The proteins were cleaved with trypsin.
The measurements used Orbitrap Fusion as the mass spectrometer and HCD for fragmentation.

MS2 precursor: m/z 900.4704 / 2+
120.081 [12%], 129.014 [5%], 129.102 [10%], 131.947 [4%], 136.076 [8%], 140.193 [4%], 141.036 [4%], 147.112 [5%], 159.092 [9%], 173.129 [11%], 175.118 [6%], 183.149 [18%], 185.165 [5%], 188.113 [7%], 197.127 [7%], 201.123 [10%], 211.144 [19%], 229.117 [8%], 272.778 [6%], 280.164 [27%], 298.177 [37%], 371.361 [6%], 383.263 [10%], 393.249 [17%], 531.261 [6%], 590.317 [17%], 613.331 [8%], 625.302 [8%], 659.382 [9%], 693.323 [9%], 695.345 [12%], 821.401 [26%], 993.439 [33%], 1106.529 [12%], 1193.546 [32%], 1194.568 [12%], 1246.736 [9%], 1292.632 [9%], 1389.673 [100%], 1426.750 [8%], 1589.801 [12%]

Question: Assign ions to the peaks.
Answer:
m/z 175.12: y1
m/z 693.32: y6
m/z 821.40: y7
m/z 993.44: y9
m/z 1106.53: y10
m/z 1193.55: y11
m/z 1292.63: y12
m/z 1389.67: y13
m/z 695.35: y13++
m/z 1589.80: y15
m/z 211.14: b2
m/z 298.18: b3
m/z 280.16: b3-H2O
m/z 393.25: b4-H2O
m/z 183.15: a2
m/z 173.13: int LS-CO
m/z 197.13: int PV
m/z 201.12: int LS

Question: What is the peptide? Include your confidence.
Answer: PLSLPVSLGDQASISC(cam)R
Assignment confidence: very strong, 99%

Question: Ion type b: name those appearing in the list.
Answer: b2 and b3.

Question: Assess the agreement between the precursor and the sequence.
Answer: Compared with the calculated m/z (900.4696), the error amounts to +0.8 ppm.

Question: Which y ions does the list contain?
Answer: y1, y6, y7, y9, y10, y11, y12, y13 and y15.